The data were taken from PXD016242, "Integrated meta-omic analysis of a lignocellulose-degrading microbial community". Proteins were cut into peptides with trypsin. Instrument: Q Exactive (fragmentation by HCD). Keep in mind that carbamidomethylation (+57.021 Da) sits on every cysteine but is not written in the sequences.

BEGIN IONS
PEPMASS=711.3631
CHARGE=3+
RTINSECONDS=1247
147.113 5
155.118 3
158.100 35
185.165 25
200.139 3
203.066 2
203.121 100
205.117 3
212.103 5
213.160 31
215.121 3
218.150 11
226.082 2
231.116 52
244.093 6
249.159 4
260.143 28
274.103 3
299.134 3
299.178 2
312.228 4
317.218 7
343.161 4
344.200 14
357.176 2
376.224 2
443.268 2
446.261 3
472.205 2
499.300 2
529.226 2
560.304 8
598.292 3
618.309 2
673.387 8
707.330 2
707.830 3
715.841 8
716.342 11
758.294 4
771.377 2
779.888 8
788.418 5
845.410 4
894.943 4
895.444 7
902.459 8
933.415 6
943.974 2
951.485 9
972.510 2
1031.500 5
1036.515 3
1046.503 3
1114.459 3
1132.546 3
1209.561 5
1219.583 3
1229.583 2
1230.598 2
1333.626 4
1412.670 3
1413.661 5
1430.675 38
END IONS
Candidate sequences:
#1 MVIVMKPNSTENDINEVAK	0.99
Chemical formula: C90H154N24O31S2 | Mass error: +1.0 ppm | Explained intensity: 73% | Species: Acetivibrio thermocellus | Observed mass: 2131.067 Da | Residues the ladder does not order: M1-V2
Peak labels: [(147.113, "y1+"), (218.150, "y2+"), (317.218, "y3+"), (446.261, "y4+"), (560.304, "y5+"), (673.387, "y6+"), (788.418, "y7+"), (902.459, "y8+"), (1031.500, "y9+"), (1132.546, "y10+"), (1219.583, "y11+"), (1333.626, "y12+"), (1430.675, "y13+"), (715.841, "y13++"), (779.888, "y14++"), (845.410, "y15++"), (894.943, "y16++"), (951.485, "y17++"), (231.116, "b2+"), (344.200, "b3+"), (443.268, "b4+"), (200.139, "y2-H2O+"), (215.121, "y4-NH3++"), (1412.670, "y13-H2O+"), (1413.661, "y13-NH3+"), (707.330, "y13-NH3++"), (203.121, "a2+"), (212.103, "internal PN"), (226.082, "internal EN-H2O"), (244.093, "internal EN"), (260.143, "internal MK"), (299.134, "internal PNS"), (312.228, "internal VIV"), (343.161, "internal NDI"), (357.176, "internal INE"), (472.205, "internal ENDI"), (529.226, "internal PNSTE"), (707.830, "y13-NH3++ isotope"), (716.342, "y13++ isotope"), (895.444, "y16++ isotope")]
Likely also present: VIYIDAEGEGEVK, 2+, precursor 711.36. Ions: b2+ 213.160, b3+ 376.224, y6+ 618.309, y9+ 933.415, y10+ 1046.503, y11+ 1209.561